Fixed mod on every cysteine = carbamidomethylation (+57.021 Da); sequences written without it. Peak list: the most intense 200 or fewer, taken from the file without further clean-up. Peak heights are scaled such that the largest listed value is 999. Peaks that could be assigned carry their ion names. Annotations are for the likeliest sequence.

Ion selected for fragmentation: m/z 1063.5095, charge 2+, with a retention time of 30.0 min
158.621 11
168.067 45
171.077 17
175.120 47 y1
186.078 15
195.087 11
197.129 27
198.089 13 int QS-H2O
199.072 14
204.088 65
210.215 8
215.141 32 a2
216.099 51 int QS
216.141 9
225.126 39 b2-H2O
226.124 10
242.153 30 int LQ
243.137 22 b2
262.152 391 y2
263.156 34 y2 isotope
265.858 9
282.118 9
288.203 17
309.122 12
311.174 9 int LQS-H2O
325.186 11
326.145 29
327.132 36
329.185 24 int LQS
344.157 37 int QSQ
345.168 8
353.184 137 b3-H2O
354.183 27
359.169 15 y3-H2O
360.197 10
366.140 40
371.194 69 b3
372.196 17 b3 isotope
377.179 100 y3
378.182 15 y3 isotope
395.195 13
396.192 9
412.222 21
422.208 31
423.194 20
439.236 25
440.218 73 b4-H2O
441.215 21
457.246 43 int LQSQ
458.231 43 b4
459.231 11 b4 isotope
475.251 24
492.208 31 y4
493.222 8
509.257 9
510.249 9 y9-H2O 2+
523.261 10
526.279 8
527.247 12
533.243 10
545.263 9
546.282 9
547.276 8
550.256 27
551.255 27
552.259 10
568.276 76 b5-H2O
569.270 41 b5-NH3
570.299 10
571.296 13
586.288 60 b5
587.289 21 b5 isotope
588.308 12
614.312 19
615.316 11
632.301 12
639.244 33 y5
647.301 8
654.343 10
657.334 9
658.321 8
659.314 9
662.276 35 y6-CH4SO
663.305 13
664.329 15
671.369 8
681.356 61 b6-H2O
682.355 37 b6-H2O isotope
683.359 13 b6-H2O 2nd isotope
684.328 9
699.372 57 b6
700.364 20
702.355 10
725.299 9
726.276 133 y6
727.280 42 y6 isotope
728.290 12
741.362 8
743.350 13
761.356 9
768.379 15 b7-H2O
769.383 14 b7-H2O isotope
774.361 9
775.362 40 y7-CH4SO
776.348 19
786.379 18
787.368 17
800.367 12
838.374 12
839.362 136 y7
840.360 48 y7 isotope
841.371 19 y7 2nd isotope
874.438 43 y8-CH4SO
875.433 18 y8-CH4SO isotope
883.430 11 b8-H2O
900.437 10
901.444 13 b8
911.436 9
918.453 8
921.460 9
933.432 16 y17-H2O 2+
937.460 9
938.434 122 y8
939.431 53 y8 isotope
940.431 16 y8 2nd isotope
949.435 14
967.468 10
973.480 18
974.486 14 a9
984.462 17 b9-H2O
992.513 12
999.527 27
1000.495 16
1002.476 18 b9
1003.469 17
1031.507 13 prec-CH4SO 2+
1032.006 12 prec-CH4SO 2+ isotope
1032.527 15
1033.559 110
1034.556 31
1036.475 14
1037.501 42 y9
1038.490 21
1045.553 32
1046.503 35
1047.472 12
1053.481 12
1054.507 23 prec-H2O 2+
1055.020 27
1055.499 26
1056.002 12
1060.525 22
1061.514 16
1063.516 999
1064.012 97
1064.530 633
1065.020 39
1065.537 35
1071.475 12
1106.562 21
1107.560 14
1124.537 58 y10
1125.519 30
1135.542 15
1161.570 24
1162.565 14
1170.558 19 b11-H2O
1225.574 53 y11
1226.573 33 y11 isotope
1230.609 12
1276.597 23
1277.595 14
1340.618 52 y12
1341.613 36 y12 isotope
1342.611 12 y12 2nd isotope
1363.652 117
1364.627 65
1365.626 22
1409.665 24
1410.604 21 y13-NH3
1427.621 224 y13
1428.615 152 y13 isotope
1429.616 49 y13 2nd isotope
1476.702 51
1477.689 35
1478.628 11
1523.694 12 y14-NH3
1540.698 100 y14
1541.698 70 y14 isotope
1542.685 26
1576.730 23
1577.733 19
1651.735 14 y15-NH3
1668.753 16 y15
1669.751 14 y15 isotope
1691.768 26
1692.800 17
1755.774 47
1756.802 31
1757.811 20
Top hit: ELQSQISDTSVVLSM(+15.99)DN(+0.98)SR
Match probability: 99%
Mods: oxidation on M15 and deamidation on N17
Elemental formula: C85H144N24O37S
Calculated mass: 2124.9845 Da
Mass error: +9.4 ppm
Share of listed intensity explained: 46%
Bond coverage: 17 of 18
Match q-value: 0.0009

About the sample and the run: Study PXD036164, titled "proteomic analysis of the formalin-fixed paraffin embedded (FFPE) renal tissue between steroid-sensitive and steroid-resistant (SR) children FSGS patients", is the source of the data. The sample derives from Homo sapiens. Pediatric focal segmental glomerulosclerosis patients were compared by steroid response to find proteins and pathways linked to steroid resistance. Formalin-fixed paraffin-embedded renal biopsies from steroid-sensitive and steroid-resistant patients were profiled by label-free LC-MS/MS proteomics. The sample: material: kidney biopsy, formalin-fixed paraffin-embedded; clinical group: focal segmental glomerulosclerosis (children). The protease here was trypsin. Instrument = Q Exactive HF; fragmentation = HCD.